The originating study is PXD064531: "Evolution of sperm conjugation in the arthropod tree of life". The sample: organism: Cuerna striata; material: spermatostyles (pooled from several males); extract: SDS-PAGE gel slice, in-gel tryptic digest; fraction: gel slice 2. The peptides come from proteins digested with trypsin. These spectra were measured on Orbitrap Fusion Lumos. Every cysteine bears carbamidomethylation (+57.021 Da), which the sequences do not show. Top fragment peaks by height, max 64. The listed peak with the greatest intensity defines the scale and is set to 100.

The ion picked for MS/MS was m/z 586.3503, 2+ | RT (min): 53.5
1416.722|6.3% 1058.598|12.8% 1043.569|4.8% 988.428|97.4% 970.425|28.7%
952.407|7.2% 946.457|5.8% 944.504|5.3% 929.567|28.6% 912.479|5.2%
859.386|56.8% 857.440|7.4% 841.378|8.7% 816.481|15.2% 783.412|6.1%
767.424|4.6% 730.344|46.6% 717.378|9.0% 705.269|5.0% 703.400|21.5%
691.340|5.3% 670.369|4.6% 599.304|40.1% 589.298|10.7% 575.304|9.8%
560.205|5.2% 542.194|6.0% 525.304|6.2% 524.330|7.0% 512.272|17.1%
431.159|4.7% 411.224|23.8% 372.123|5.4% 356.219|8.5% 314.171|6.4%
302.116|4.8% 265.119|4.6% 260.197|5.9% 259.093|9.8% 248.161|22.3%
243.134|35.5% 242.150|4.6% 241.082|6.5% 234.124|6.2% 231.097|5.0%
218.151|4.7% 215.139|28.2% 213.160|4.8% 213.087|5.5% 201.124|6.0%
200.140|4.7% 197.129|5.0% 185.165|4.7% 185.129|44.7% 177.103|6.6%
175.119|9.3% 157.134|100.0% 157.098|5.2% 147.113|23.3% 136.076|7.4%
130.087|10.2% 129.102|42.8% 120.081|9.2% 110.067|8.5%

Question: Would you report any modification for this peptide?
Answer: Modifications to report: none.

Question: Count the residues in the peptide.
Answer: Its length is 10 residues.

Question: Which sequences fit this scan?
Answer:
#1 IELIKEEVAK 99%

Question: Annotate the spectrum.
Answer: y1 at 147.113; y2 at 218.151; y5 at 575.304; y6 at 703.400; y7 at 816.481; y8 at 929.567; y9 at 1058.598; b2 at 243.134; b3 at 356.219; y1-18 at 129.102; y1-17 at 130.087; y2-18 at 200.140; y2-17 at 201.124; a2 at 215.139